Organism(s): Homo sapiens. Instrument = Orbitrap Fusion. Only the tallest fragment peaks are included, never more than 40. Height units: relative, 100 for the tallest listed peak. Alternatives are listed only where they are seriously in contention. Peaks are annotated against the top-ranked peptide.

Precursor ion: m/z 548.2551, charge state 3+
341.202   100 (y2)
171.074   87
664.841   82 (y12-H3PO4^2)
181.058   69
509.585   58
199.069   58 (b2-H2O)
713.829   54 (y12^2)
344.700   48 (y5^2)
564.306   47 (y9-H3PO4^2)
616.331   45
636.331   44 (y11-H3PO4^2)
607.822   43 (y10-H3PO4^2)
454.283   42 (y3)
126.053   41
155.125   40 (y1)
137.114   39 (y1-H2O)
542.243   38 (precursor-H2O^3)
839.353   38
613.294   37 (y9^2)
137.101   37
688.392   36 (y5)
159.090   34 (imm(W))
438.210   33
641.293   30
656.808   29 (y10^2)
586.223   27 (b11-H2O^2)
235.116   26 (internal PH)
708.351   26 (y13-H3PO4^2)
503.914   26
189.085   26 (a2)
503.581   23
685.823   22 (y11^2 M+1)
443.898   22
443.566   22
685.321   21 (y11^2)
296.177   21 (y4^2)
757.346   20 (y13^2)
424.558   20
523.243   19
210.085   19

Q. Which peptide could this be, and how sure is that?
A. ESGGSGFR(+10.01)S(+79.97)PHLWK(+8.01)
Probability correct: 99%

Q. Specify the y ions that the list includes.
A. y1, y2, y3, y4, y5, y9, y10, y11, y12 and y13.

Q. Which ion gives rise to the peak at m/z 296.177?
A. The annotation at m/z 296.177 is y4^2, which stands for the last 4 residues (HLWK), charge 2+.

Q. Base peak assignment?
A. The ion at m/z 341.202 is y2, corresponding to the last 2 residues (WK), charge 1+.